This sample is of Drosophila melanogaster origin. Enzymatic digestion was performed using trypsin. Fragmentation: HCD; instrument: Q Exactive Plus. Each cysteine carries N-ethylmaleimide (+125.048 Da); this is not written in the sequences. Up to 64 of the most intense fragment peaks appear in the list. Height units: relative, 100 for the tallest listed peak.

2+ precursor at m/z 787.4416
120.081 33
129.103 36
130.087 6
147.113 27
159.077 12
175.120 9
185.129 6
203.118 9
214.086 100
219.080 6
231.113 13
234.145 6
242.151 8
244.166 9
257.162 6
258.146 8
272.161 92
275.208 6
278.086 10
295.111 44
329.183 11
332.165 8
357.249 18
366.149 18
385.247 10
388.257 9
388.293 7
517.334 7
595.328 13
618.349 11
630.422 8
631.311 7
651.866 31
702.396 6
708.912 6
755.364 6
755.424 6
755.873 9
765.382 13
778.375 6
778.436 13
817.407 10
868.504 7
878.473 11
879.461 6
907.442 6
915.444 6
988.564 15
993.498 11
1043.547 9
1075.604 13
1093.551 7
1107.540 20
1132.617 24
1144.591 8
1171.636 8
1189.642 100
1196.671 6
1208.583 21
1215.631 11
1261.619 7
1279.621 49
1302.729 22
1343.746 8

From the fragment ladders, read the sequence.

With m/z 787.4416 and charge 2+, the precursor has a neutral mass of 1572.869 Da.

The y ions, taken from the C-terminus, build up from water plus a proton (19.018):
y1 147.113: +128.095 = K
y2 275.208: +128.095 = K
y3 388.293: +113.085 = L/I
y4 517.334: +129.041 = E
y5 630.422: +113.088 = L/I
y ion 988.564: +358.142 = a gap (residues unknown)
y ion 1075.604: +87.040 = S
y ion 1132.617: +57.013 = G
y ion 1189.642: +57.025 = G
y ion 1302.729: +113.087 = L/I
MH+ - last y ion: 271.15 = a gap that may be D + R (this step gives no order)

Series: b; read from: N-terminus; start: a proton (1.007):
b2 159.077: +158.070 = a gap that may be A + S, or G + T (this step gives no order)
b3 272.161: +113.084 = L/I
b4 385.247: +113.086 = L/I

Putting the steps together: [158.070]LLGGS[358.142]LELKK. This is not a full sequence. Each L may be isoleucine.

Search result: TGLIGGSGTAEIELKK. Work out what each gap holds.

Gap 158.070 -> TG (158.069)
Gap 358.142 -> GTAE (358.149)
The whole peptide comes to 1572.872 Da, against 1572.869 measured.

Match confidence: 0.99
Assigned peaks: {"129.103": "y1-H2O+", "130.087": "y1-NH3+", "147.113": "y1+", "159.077": "b2+", "244.166": "a3+", "272.161": "b3+", "275.208": "y2+", "357.249": "a4+", "385.247": "b4+", "388.293": "y3+", "517.334": "y4+", "595.328": "y12++", "630.422": "y5+", "651.866": "y13++", "778.436": "p-H2O++", "988.564": "y9+", "1075.604": "y10+", "1132.617": "y11+", "1171.636": "y12-H2O+", "1189.642": "y12+", "1302.729": "y13+"}
Apparently also in the isolation window: FM(ox)ATNDLM(ox)TELQK (2+, m/z 787.36): b2+ 295.111, b3+ 366.149, y3+ 388.257, y5+ 618.349, y6+ 765.382, y7+ 878.473, y8+ 993.498, y9+ 1107.540, y10+ 1208.583, y11+ 1279.621